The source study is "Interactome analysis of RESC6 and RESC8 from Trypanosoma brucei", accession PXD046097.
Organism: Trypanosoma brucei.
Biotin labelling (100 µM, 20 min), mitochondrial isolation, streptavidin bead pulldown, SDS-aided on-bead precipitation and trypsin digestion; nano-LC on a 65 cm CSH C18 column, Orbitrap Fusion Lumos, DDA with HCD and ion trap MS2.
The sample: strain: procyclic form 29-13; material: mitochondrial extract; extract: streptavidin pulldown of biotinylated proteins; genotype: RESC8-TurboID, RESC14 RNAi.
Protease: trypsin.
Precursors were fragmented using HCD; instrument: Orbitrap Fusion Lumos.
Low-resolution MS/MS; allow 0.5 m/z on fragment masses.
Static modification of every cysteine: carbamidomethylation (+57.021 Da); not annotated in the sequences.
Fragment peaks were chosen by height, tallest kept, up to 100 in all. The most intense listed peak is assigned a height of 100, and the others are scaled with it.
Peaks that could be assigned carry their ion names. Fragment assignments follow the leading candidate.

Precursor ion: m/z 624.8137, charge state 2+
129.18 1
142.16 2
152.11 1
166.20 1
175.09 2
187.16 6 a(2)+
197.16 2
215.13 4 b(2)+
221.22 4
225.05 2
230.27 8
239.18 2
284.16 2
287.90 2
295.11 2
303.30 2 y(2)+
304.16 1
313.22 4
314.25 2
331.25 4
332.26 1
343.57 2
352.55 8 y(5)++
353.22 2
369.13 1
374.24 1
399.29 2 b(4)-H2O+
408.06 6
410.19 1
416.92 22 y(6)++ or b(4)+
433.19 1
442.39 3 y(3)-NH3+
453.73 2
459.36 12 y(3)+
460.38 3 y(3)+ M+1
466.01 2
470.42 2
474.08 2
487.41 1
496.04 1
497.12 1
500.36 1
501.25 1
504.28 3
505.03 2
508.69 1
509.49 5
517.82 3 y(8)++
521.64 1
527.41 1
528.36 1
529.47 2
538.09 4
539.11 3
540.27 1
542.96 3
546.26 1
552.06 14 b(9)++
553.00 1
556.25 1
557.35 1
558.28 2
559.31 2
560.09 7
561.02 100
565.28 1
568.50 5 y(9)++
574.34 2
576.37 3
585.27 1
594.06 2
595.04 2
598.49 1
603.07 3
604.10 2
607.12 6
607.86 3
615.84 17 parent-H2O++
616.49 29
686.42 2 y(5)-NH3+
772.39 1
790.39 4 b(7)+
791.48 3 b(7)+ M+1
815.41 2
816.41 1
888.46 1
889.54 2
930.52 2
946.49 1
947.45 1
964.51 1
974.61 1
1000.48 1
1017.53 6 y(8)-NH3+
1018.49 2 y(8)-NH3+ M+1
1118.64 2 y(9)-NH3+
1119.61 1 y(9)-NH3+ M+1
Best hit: LTSDEEDRRK
Probability: 0.99
Close rivals: none found
Molecular formula: C49H85N17O21 | Calculated monoisotopic mass: 1247.6106 Da | Error: +1.8 ppm | Intensity explained: 30% | Backbone bonds with an ion: 6 of 9 | Protein's organism: Trypanosoma brucei